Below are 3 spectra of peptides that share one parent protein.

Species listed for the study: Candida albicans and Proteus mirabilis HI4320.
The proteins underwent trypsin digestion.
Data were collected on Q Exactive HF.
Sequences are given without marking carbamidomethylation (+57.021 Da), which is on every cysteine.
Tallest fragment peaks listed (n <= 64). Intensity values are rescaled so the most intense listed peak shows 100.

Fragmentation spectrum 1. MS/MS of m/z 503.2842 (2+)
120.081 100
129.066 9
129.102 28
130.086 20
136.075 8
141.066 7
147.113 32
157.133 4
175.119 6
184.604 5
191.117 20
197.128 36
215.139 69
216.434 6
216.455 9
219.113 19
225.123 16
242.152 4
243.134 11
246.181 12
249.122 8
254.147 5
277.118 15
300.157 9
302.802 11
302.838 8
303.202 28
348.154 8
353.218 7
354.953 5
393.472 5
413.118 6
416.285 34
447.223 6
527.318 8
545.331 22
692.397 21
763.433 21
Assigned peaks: y1 (147.113), y2 (246.181), y3 (303.202), y4 (416.285), y5 (545.331), y6 (692.397), y7 (763.433), b2 (243.134), y1-H2O (129.102), y1-NH3 (130.086), y5-H2O (527.318), b2-H2O (225.123), a2 (215.139), AF-CO internal (191.117), AF internal (219.113), FE-CO internal (249.122), FE internal (277.118), ELG internal (300.157), AFE internal (348.154), FELG internal (447.223), imm(F) (120.081)
Assignment: ELAFELGVK, probability 99%

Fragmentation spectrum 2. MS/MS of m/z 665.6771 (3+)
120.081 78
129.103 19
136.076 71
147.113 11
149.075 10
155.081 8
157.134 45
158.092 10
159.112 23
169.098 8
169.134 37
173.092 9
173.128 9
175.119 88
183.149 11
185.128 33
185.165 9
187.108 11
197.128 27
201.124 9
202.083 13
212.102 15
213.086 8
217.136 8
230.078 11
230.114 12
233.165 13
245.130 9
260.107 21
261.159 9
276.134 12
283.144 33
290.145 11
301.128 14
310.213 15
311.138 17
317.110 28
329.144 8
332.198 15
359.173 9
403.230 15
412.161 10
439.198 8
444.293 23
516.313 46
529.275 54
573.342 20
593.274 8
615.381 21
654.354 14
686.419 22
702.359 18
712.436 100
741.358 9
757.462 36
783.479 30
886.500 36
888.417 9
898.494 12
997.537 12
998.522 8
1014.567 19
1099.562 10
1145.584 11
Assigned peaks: y1 (175.119), y2 (290.145), y3 (403.230), y4 (516.313), y5 (615.381), y6 (712.436), y7 (783.479), y8 (898.494), y10 (1099.562), b2 (311.138), b3 (439.198), y1-NH3 (158.092), b5-H2O (593.274), a2 (283.144), TA-H2O internal (155.081), VS-CO internal (159.112), AP internal (169.098), PV-CO internal (169.134), TA internal (173.092), VS internal (187.108), PV internal (197.128), SN internal (202.083), QT-H2O internal (212.102), ND internal (230.078), QT internal (230.114), FQ internal (276.134), PVL internal (310.213), SND internal (317.110), imm(F) (120.081), imm(Y) (136.076)
Assignment: YFQTAVSVSNDAPVLLDR, probability 99%

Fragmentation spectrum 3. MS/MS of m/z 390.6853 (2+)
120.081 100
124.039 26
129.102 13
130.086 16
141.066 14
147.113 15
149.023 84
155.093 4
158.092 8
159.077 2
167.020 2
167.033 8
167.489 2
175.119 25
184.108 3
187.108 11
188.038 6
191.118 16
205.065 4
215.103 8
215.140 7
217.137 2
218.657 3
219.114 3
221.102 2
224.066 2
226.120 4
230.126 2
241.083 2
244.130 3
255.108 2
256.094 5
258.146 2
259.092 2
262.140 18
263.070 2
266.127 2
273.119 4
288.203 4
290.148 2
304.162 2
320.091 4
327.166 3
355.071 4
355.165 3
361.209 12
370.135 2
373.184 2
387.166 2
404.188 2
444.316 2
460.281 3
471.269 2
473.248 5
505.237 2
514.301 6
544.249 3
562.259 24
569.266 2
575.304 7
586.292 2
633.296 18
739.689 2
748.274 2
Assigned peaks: y1 (175.119), y2 (290.148), y3 (404.188), y4 (505.237), y5 (562.259), y6 (633.296), b2 (219.114), y1-NH3 (158.092), y2-NH3 (273.119), y3-NH3 (387.166), y5-H2O (544.249), a2 (191.118), imm(F) (120.081)
Assignment: FAGTNDR, probability 99%
Looks chimeric with: GM(ox)DVVDK (2+), giving y1 (147.113), b2 (205.065), y2 (262.140), b3 (320.091), y3 (361.209), y4 (460.281), y5 (575.304)

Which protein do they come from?
Carbamoyl phosphate synthase large chain (carB, B4F2U1, Proteus mirabilis).

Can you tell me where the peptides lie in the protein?
FAGTNDR (367-373), YFQTAVSVSNDAPVLLDR (737-754), ELAFELGVK (815-823).

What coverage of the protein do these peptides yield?
They account for 34 of the protein's 1075 residues (3%).